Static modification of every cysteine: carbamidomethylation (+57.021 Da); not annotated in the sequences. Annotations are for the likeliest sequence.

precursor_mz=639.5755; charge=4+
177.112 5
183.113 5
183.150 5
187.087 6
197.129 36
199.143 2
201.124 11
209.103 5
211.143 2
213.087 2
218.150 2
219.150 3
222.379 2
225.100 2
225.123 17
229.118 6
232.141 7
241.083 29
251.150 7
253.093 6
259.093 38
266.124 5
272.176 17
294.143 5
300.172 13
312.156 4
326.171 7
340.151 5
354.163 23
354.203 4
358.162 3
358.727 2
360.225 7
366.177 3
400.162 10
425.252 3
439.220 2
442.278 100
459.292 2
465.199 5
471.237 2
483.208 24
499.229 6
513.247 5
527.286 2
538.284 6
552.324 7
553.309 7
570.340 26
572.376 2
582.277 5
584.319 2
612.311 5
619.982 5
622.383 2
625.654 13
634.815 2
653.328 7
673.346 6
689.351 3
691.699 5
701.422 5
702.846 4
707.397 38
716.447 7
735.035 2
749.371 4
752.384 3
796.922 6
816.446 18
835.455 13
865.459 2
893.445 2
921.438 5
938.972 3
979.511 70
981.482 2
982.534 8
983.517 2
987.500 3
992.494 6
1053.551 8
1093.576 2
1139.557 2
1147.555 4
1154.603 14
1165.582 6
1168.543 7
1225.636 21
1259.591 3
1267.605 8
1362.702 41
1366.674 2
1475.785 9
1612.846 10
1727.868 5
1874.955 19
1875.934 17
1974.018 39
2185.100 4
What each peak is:
mz,ion
232.14,y2 +GR
442.28,y4 +PL
570.34,y5 +Q
707.40,y6 +H
354.20,y6(2+)
835.46,y7 +Q
982.53,y8 +F
1053.55,y9 +A
527.29,y9(2+)
1154.60,y10 +T
1225.64,y11 +A
1362.70,y12 +H
1475.79,y13 +L
1612.85,y14 +H
538.28,y14(3+)
1727.87,y15 +D
1874.96,y16 +F
625.65,y16(3+)
1974.02,y17 +V
987.50,y17(2+)
691.70,y18(3+) +V
225.12,b2 +(pyro)-QL
354.16,b3 +E
483.21,b4 +E
582.28,b5 +V
425.25,y4-NH3
553.31,y5-NH3
673.35,y12-NH3(2+)
2185.10,y19-NH3
465.20,b4-H2O
197.13,a2
326.17,a3
183.15,PL-CO internal
199.14,VV internal
201.12,EV-CO internal
209.10,HA internal
211.14,PL internal
225.10,DH-CO internal
229.12,EV internal
241.08,EE-H2O internal
251.15,HL internal
253.09,DH internal
259.09,EE internal
266.12,QH internal
340.15,EEV-H2O internal
358.16,EEV internal
366.18,DHL internal
400.16,FDH internal
499.23,VFDH internal
513.25,FDHL internal
Match: (pyro)-QLEEVVFDHLHATAFQHQPLGR
Certainty: secure, 99%
Precursor error: +0.5 ppm
Explained intensity: 69%
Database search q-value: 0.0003
Source protein: mitochondrial processing peptidase (BJF96_g809, A0A2J8CFV5)
Protein's organism: Verticillium dahliae
Measured neutral mass: 2554.273 Da

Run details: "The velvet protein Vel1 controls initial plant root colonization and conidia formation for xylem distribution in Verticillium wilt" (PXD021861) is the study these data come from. The origin of the sample is Verticillium dahliae JR2. Recorded for this sample: strain: JR2; material: mycelium; medium: potato dextrose medium; time: 72 h growth; extract: GFP-Trap affinity pull-down. Cleaved with trypsin. Mass spectrometer used: Q Exactive HF. Charge deconvolution was applied to those fragments whose charge was readable.